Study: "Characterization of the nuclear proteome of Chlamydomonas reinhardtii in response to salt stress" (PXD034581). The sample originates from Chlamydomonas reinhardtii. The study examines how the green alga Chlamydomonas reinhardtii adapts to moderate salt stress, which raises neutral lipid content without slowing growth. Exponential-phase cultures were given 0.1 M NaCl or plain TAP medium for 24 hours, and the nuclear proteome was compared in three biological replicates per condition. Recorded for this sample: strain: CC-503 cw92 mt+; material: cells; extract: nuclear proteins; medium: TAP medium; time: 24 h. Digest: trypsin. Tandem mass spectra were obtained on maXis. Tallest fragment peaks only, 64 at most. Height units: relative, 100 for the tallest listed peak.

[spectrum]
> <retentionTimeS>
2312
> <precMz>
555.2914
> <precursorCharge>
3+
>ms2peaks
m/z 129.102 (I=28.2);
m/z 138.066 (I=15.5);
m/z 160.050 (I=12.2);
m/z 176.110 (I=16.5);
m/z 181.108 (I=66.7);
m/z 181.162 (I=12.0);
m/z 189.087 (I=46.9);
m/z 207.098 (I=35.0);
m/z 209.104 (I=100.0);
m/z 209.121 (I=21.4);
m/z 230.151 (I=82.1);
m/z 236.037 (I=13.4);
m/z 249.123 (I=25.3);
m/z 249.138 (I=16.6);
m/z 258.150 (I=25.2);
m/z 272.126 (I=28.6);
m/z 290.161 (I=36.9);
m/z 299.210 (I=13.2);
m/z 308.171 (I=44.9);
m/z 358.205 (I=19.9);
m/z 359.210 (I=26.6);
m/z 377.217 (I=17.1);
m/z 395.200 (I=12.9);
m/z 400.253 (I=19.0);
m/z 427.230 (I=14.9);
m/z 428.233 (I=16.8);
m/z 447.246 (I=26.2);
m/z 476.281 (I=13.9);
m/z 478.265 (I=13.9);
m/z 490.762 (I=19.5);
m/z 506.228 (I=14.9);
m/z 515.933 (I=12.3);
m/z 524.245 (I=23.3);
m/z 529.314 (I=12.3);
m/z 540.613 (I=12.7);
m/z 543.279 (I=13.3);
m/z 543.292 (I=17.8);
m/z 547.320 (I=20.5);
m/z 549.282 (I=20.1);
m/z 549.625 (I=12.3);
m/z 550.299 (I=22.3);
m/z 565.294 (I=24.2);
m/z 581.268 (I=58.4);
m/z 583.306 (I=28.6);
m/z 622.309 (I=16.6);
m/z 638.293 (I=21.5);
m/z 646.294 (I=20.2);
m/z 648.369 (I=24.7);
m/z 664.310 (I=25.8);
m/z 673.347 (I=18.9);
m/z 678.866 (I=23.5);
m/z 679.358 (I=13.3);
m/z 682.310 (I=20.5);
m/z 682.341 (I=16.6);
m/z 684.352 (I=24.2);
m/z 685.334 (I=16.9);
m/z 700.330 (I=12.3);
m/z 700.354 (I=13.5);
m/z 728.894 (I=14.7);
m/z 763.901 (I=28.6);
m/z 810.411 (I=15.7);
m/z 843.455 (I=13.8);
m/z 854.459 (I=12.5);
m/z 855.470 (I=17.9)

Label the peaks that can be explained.
207.098 [y2]; 583.306 [y5]; 684.352 [y6]; 854.459 [y8]; 763.901 [y15++]; 209.104 [b2]; 308.171 [b3]; 395.200 [b4]; 524.245 [b5]; 581.268 [b6]; 682.310 [b7]; 810.411 [b8]; 490.762 [b10++]; 678.866 [b13++]; 189.087 [y2-H2O]; 565.294 [y5-H2O]; 290.161 [b3-H2O]; 506.228 [b5-H2O]; 664.310 [b7-H2O]; 181.108 [a2]; 549.282 [prec-H2O+++]; 549.625 [prec-NH3+++]; 230.151 [int. TK]; 249.123 [int. FT]; 299.210 [int. KAV]; 358.205 [int. GTKA]; 377.217 [int. TKF]; 400.253 [int. TKAV]; 478.265 [int. TKFT]

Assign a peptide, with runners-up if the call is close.
- HAVSEGTKAVTKFTST, 99%

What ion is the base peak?
m/z 209.104, ion b2, the first 2 residues (HA), charge 1+.

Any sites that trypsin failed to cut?
Uncut after K8 and K12; total 2.

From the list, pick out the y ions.
y2, y5, y6, y8 and y15.